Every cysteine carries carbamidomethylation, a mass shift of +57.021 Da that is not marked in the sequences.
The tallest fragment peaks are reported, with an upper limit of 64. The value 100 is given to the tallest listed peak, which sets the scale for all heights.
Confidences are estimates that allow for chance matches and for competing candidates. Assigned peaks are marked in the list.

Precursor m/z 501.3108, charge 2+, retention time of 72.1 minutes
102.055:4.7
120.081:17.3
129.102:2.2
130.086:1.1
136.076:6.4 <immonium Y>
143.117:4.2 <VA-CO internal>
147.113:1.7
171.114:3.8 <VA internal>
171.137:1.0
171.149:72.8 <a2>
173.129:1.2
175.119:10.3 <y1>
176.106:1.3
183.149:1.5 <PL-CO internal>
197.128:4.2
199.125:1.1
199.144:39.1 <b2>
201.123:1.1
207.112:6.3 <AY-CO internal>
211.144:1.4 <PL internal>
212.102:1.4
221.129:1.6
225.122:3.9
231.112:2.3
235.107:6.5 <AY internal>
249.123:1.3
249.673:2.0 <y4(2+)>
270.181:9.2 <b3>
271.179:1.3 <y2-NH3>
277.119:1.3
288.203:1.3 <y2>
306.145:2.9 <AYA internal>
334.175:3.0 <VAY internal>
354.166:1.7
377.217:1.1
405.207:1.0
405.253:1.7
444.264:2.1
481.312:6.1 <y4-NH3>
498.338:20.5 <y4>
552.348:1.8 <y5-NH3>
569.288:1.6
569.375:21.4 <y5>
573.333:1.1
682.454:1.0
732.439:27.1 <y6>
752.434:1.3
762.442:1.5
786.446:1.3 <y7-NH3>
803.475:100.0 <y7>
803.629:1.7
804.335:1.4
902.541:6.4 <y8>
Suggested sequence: VVAYAPLLR
How sure: near certain
PTMs: none
Monoisotopic mass: 1000.6070 Da
Precursor mass error: +0.1 ppm
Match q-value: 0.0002

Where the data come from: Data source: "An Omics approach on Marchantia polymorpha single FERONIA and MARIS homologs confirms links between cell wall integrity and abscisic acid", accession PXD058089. Biological source: Marchantia polymorpha. Sample conditions: run type: fraction series; material: thallus with rhizoids; pooled conditions: Tak-1, Tak-2, Mpfer-1, Mpmri-1; extract: strong cation exchange fractionation; fraction: SCX fraction 6. The peptides come from proteins digested with trypsin. Fragmentation: HCD; instrument: Q Exactive Plus.